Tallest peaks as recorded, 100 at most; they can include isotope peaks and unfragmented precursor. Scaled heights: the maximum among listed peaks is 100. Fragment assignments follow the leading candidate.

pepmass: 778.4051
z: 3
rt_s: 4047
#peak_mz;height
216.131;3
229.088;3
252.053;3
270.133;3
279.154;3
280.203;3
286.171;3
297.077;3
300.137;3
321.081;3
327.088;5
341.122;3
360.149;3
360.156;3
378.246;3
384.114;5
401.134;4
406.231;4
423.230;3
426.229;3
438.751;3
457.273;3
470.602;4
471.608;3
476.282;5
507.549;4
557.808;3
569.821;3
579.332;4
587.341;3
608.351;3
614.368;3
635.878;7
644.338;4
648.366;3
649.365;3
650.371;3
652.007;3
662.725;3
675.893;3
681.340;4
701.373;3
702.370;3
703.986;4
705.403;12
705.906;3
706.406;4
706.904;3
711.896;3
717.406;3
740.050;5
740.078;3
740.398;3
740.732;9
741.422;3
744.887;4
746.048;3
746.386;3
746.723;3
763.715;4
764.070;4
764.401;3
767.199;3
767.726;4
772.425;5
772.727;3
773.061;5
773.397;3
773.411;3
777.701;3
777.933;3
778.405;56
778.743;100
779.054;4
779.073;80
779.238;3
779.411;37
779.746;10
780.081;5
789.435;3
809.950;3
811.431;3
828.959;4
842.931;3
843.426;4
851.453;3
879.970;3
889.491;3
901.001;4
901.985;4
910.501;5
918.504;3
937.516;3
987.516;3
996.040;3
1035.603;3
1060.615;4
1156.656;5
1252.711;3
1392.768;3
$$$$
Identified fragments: 778.743 is p+++ iso1; 779.073 is p+++ iso2; 778.405 is p+++; 779.411 is p+++ iso3; 705.403 is y12-NH3++; 910.501 is y15++; 327.088 is b3-NH3; 1156.656 is y10-NH3; 384.114 is b4-NH3; 773.061 is p-NH3+++ iso1; 901.985 is y15-NH3++; 401.134 is b4; 828.959 is y14++; 706.406 is y12-NH3++ iso2; 843.426 is b15++ iso1; 706.904 is y12-NH3++ iso3; 649.365 is y5; 889.491 is y7-NH3; 842.931 is b15++; 773.397 is p-NH3+++ iso2; 705.906 is y12-NH3++ iso1; 587.341 is y10++; 772.727 is p-NH3+++
Plausible peptides:
1. DNNGLYTEPRPIGTRYLTRP: 0.90
Modifications: none | Chemical formula: C102H161N31O32 | Share of listed intensity explained: 57% | Measured neutral mass: 2332.193 Da | Peptide ends: one end was not made by the enzyme

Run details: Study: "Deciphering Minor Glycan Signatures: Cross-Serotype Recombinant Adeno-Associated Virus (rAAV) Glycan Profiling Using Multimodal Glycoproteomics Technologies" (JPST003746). Experimental condition: organism: adeno-associated virus (recombinant vector); material: purified recombinant AAV vector preparation. For digestion, Asp-N was used. Data were collected on timsTOF fleX MALDI-2.